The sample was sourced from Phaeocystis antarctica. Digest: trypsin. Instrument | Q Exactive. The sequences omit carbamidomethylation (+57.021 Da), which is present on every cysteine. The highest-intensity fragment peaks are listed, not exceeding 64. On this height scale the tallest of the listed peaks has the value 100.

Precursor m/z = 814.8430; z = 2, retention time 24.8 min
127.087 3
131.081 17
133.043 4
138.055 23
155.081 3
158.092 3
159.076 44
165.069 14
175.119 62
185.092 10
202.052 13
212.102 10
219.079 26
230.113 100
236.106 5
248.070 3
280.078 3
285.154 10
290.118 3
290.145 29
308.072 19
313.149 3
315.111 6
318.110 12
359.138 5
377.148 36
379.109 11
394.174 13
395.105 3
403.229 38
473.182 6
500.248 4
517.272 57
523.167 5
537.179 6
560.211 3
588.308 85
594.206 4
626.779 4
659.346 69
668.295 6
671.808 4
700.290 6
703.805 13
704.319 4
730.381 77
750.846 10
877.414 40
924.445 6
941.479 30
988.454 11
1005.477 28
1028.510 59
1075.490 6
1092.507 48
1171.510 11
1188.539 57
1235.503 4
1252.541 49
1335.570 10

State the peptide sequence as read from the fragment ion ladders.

The precursor ion at m/z 814.8430 carries charge 2+, so its neutral mass is 1627.671 Da.

y ladder, starting at 19.018 for water plus a proton, read from the C-terminus:
y1 175.119: +156.101 = R
y2 290.145: +115.026 = D
y3 403.229: +113.084 = L/I
y4 517.272: +114.043 = N
y5 588.308: +71.036 = A
y6 659.346: +71.038 = A
y7 730.381: +71.035 = A
y8 877.414: +147.033 = M(+15.99)
y9 1005.477: +128.063 = Q
y10 1092.507: +87.030 = S
y11 1252.541: +160.034 = C(+57.02)
Subtracting the last y ion from MH+: 376.14 = residues left unassigned

b series, N-terminal residue first, counted from a proton (1.007):
b2 159.076: +158.069 = a gap consistent with A + S, or G + T
b3 230.113: +71.037 = A
b4 377.148: +147.035 = M(+15.99)
b5 537.179: +160.031 = C(+57.02)

Result: [158.069 Da]AM[+15.9949]CSQM[+15.9949]AAANLDR, incomplete where a mass is shown. I and L are not distinguished.

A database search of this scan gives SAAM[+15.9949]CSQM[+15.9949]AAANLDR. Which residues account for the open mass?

158.069 Da is SA, whose residues add up to 158.069.
Peptide mass: 1627.675 Da (calculated).

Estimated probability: 0.99
Peak identities: 131.081: a2, 133.043: imm(C(cam)), 158.092: y1-NH3, 159.076: b2, 175.119: y1, 212.102: b3-H2O, 219.079: internal-AM[+15.9949], 230.113: b3, 248.070: internal-CS, 280.078: internal-M[+15.9949]C-CO, 290.118: internal-AAM[+15.9949], 290.145: y2, 308.072: internal-M[+15.9949]C, 313.149: b4-CH4SO, 359.138: b4-H2O, 377.148: b4, 379.109: internal-AM[+15.9949]C, 395.105: internal-M[+15.9949]CS, 403.229: y3, 473.182: b5-CH4SO, 500.248: y4-NH3, 517.272: y4, 537.179: b5, 560.211: b6-CH4SO, 588.308: y5, 626.779: y11²⁺, 659.346: y6, 668.295: y12-CH4SO²⁺, 700.290: y12²⁺, 730.381: y7, 877.414: y8, 941.479: y9-CH4SO, 988.454: y9-NH3, 1005.477: y9, 1028.510: y10-CH4SO, 1075.490: y10-NH3, 1092.507: y10, 1188.539: y11-CH4SO, 1235.503: y11-NH3, 1252.541: y11, 1335.570: y12-CH4SO